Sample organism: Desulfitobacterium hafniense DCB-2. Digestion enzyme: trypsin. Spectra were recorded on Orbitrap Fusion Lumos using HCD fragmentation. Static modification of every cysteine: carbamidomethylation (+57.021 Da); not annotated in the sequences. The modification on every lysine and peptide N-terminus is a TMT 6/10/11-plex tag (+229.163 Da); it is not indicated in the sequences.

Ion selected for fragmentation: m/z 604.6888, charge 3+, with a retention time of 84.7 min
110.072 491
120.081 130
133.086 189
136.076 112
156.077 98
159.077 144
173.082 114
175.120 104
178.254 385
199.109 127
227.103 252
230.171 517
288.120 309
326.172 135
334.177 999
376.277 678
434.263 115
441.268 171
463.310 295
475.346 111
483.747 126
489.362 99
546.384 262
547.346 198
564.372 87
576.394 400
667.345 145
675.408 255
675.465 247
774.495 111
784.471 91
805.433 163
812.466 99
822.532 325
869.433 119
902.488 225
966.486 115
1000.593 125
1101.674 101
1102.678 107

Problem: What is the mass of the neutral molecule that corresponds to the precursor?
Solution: In daltons, 1811.045, from (m/z − 1.00728) × 3.

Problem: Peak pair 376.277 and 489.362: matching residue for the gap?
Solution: Taking the difference yields 113.085, in agreement with leucine or isoleucine (L/I), residue mass 113.084.

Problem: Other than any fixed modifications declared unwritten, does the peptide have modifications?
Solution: Modifications to report: none.

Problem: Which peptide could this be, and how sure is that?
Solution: GFLQHPEVEGLK (prob. 99%)

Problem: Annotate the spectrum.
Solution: H immonium at 110.07, F immonium at 120.08, tag ion at 230.17, internal PEV at 326.17, y1 at 376.28, b2 at 434.26, y2 at 489.36, y3 at 546.38, b3 at 547.35, b4 at 675.41, y5 at 774.50, a5 at 784.47, b5 at 812.47, y7 at 1000.59

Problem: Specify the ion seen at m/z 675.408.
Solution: At m/z 675.408 the ion is b4, which denotes the first 4 residues (GFLQ), charge 1+.

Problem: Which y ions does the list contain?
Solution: y1, y2, y3, y5 and y7.

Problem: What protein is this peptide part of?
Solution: Uroporphyrinogen decarboxylase (URO-D) domain-containing protein (Dhaf_3885, B8FSB3), residues 94 to 105.